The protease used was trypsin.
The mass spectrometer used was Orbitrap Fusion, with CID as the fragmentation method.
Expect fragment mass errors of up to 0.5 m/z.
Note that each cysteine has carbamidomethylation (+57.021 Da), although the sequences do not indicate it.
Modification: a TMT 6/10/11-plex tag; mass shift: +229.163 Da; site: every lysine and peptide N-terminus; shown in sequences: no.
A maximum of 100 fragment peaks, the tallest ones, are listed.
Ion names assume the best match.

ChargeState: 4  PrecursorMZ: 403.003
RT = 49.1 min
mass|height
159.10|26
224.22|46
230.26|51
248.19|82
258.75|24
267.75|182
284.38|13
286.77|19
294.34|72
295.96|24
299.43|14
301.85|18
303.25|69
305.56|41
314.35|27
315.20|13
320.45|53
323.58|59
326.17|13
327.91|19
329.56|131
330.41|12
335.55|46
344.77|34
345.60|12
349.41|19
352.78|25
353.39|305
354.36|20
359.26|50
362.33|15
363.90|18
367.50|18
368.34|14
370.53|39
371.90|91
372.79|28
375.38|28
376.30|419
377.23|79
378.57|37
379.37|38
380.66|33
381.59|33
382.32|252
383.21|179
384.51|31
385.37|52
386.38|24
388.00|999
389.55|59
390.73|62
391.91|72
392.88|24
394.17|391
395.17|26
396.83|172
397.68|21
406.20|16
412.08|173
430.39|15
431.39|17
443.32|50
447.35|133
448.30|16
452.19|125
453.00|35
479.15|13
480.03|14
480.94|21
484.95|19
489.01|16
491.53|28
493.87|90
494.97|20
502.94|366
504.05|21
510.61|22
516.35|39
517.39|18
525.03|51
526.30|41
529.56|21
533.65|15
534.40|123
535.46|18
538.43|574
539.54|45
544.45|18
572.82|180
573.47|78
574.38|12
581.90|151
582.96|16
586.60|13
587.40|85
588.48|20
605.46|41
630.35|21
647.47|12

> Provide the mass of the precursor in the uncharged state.
Mass (neutral) 1607.983 Da, computed as (m/z − 1.00728) × 4.

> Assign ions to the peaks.
mz,ion
376.30,y1
447.35,y2
534.40,y3
267.75,y3 2+
605.46,y4
587.40,b1
502.94,b5 2+
538.43,b6 2+
581.90,b7 2+
493.87,b5-H2O 2+
572.82,b7-H2O 2+
452.19,b4 2+ or y7-H2O 2+
377.23,y1 iso1
448.30,y2 iso1
535.46,y3 iso1
588.48,b1 iso1

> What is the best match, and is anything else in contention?
KTNTTASAK
Probability correct: 99%

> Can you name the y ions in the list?
y1, y2, y3 and y4.

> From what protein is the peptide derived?
Treacle protein (TCOF1, Q13428), residues 647 to 655.

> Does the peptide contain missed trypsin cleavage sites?
Missed after K1; count 1.